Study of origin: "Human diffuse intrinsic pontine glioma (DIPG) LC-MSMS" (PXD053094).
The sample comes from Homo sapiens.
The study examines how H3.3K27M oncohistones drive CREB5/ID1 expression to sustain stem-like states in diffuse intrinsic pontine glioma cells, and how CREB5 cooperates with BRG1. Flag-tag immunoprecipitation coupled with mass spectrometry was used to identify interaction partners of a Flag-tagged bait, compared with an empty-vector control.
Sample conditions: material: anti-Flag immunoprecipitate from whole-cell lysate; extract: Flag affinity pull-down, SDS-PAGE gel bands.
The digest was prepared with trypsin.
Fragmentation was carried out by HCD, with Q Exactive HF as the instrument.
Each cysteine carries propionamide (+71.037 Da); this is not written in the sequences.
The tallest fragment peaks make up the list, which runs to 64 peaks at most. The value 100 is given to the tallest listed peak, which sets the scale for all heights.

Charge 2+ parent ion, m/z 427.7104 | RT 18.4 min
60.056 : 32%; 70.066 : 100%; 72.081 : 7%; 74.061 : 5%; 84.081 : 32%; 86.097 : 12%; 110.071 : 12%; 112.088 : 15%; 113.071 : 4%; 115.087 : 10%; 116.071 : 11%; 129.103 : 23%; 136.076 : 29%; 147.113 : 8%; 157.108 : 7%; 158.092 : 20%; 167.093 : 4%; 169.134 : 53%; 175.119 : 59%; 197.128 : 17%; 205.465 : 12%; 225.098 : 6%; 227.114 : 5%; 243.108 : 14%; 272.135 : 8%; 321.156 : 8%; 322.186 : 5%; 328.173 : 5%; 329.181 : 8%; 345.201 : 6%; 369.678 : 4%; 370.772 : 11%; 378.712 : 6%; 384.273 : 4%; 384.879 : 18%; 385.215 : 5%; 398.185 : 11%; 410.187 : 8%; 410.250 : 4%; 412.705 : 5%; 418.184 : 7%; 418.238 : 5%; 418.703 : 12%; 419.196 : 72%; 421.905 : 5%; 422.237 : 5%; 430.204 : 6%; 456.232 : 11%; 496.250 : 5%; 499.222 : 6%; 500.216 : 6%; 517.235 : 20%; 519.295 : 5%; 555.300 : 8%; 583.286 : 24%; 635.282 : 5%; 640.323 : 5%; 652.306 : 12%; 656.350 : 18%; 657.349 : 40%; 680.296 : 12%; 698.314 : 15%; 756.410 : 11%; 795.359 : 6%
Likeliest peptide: RDSASYR
P(correct): 99%
Lower-ranked matches: none found
Elemental formula: C34H55N13O13 | Theoretical neutral mass: 853.4042 Da | Error: +2.4 ppm | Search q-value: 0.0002 | Source protein: Probable ATP-dependent RNA helicase DDX17 (DDX17, Q92841) | Position in protein: 597-603 | Organism: Homo sapiens | Order taken from the database: none
What each peak is:
419.196  p-NH3^2
175.119  y1
136.076  immonium Y
583.286  y5
517.235  b5
158.092  y1-NH3
112.088  immonium R-NH3
698.314  y6
652.306  a6
418.703  p-H2O^2
680.296  b6
272.135  b2
321.156  y2-NH3
157.108  y1-H2O
430.204  b4
500.216  b5-NH3
499.222  b5-H2O
496.250  y4